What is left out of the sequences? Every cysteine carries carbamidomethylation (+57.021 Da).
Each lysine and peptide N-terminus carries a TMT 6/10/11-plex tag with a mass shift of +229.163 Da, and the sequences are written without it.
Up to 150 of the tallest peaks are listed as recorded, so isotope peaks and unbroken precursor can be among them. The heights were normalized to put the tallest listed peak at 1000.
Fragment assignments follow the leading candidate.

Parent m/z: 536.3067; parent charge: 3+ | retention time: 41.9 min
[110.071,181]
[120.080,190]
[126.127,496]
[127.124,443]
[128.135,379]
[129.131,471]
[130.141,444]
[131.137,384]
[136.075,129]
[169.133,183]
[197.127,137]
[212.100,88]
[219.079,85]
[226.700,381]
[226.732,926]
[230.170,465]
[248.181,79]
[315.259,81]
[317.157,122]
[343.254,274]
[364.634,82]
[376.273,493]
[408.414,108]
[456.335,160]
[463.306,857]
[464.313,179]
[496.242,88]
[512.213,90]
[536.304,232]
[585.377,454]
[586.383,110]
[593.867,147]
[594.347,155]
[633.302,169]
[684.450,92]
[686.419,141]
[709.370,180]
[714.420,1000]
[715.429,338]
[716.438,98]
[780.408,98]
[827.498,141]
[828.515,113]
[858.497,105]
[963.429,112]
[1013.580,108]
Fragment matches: y1 +K (376.273); y2 +S (463.306); y3 +M (594.347); y4 +D (709.370); y5 +A (780.408); b1 +L (343.254); b2 +I (456.335); b3 +E (585.377); b4 +E (714.420); b5 +L (827.498); b7 +AD (1013.580); a1 (315.259); a4 (686.419); prec+++ (536.304); int(MS) (219.079); whole tag (230.170); reporter (126.127); reporter (127.124); reporter (128.135); reporter (129.131); reporter (130.141); reporter (131.137); y2 13C (464.313); b3 13C (586.383); b4 13C (715.429); b4 13C2 (716.438); b5 13C (828.515)
Top hit: LIEELADMSK - 99%
Mods: only the fixed ones
Monoisotopic mass: 1605.9053 Da
Share of listed intensity explained: 71%
Cleavages seen: 9 of 9
Residues whose order the peaks leave open: none

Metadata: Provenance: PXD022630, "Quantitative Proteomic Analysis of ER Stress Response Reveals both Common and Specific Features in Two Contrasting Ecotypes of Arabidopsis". Origin (species): Arabidopsis thaliana. Conditions of this sample: material: whole seedlings. Cleavage enzyme: trypsin. Recorded with HCD fragmentation (instrument: Q Exactive).